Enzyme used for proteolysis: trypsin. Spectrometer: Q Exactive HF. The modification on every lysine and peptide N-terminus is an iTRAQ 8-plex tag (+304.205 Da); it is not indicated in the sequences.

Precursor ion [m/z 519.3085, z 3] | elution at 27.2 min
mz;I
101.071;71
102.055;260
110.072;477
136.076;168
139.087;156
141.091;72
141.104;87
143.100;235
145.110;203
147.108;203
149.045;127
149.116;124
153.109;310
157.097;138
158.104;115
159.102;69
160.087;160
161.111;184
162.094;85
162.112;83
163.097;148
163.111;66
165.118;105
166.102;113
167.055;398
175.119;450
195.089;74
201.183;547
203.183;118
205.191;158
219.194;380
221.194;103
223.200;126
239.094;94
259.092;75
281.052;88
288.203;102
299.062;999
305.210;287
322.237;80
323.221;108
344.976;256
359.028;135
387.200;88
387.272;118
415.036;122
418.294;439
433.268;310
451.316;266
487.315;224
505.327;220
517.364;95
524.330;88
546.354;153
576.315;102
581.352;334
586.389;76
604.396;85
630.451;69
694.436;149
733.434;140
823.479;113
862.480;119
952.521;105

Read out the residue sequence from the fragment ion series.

With a charge of 3+, the precursor at m/z 519.3085 amounts to 1554.904 Da as a neutral molecule.

y fragments, read from the C-terminus, starting with one water and one proton (19.018):
y1 175.119: +156.101 = R
y2 288.203: +113.084 = L/I
y3 387.272: +99.069 = V
y4 524.330: +137.058 = H
y5 581.352: +57.022 = G
y6 694.436: +113.084 = L/I
y7 823.479: +129.043 = E
y8 952.521: +129.042 = E
Last y -> MH+ (whole peptide): 603.39 = an unresolved gap

Series: b; read from: N-terminus; start: a proton (1.007):
b1 418.294: +417.287 = L/I with the terminal +304.21
b2 505.327: +87.033 = S
b3 604.396: +99.069 = V
b4 733.434: +129.038 = E
b5 862.480: +129.046 = E

It matches ISVEELGHVLR, which is 1554.904 Da by calculation. The masses do not tell L from I, so that choice is not read from the ladders.

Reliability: 0.99
Assigned peaks: Imm-E = 102.055; Imm-H = 110.072; y1 = 175.119; y2 = 288.203; cleaved tag = 305.210; y3 = 387.272; b1 = 418.294; b2-H2O = 487.315; b2 = 505.327; y4 = 524.330; b8-H2O²⁺ = 576.315; y5 = 581.352; b3-H2O = 586.389; b3 = 604.396; y6 = 694.436; b4 = 733.434; y7 = 823.479; b5 = 862.480; y8 = 952.521